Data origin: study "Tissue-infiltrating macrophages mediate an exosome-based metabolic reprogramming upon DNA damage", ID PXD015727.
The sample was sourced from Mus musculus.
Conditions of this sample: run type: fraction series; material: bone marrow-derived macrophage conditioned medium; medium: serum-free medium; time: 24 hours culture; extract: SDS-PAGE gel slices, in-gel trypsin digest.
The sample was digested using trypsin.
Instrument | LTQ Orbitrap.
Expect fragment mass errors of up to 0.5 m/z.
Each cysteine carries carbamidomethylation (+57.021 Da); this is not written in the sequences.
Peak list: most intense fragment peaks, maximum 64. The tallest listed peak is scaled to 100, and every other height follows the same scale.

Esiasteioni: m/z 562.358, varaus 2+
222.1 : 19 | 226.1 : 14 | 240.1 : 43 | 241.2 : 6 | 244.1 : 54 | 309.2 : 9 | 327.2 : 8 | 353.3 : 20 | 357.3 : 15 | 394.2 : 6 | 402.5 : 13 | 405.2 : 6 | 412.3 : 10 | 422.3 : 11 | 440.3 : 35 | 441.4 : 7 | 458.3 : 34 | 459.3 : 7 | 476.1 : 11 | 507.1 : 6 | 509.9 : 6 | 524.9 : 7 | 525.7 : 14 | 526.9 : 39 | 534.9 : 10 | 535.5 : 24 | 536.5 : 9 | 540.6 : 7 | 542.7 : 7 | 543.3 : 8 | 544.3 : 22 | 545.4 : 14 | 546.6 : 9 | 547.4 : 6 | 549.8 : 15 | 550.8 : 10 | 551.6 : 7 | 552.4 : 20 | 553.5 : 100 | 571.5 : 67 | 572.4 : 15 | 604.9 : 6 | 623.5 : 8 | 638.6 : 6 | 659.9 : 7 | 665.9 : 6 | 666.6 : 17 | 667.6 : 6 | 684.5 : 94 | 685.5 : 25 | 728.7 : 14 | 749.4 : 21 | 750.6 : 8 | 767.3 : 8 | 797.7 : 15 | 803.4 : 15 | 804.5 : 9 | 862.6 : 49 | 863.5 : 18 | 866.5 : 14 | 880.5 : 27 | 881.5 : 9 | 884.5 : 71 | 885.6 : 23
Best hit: (-17.03)-QKSIILTIPK
Confidence: 0.99
Elemental formula: C53H94N12O14; Bonds covered: 8 of 9; Source protein: Coagulation factor XIII A chain (F13a1, Q8BH61); Residues: 623-632; Measured neutral mass: 1122.701 Da
Identified fragments: 244.1 -> y2 +PK, 357.3 -> y3 +I, 458.3 -> y4 +T, 571.5 -> y5 +L, 684.5 -> y6 +I, 797.7 -> y7 +I, 884.5 -> y8 +S, 507.1 -> y9^2 +K, 240.1 -> b2 +(-17.03)-QK, 327.2 -> b3 +S, 440.3 -> b4 +I, 767.3 -> b7 +ILT, 880.5 -> b8 +I, 222.1 -> b2-H2O, 309.2 -> b3-H2O, 422.3 -> b4-H2O, 862.6 -> b8-H2O, 412.3 -> a4, 666.6 -> b6 or y6-H2O, 553.5 -> precursor-H2O^2, 459.3 -> y4 isotope, 572.4 -> y5 isotope, 685.5 -> y6 isotope, 863.5 -> b8-H2O isotope, 881.5 -> b8 isotope, 885.6 -> y8 isotope